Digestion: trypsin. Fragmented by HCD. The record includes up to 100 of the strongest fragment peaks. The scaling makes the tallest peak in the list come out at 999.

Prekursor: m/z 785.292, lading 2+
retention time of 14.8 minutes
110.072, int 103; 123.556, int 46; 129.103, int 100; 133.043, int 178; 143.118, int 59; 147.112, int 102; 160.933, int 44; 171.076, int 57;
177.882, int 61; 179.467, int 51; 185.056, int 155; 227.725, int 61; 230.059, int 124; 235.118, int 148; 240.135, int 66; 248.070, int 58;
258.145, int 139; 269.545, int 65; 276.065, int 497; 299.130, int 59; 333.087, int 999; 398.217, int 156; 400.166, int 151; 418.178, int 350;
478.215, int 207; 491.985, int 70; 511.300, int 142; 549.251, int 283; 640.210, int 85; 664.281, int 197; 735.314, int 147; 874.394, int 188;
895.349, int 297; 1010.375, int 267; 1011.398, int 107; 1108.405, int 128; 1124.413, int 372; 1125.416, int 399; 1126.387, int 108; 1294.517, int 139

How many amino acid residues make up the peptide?
The peptide has 14 residues.

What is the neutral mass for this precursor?
The calculation (m/z − 1.00728) × 2 returns 1568.569 Da.

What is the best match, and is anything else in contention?
C[Carbamidomethyl]DGINDC[Carbamidomethyl]ADASDEK
Confidence: confident, 99%
Not ruled out: -

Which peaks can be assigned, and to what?
b3 333.09 | b2 276.07 | y10+i 1125.42 | y10 1124.41 | y8 895.35 | y5 549.25 | y9 1010.38 | y4 478.22 | y6 664.28 | a1 133.04 | y7 735.31 | y12 1294.52 | y2-H2O 258.15 | y1 147.11 | y1-H2O 129.10 | a2 248.07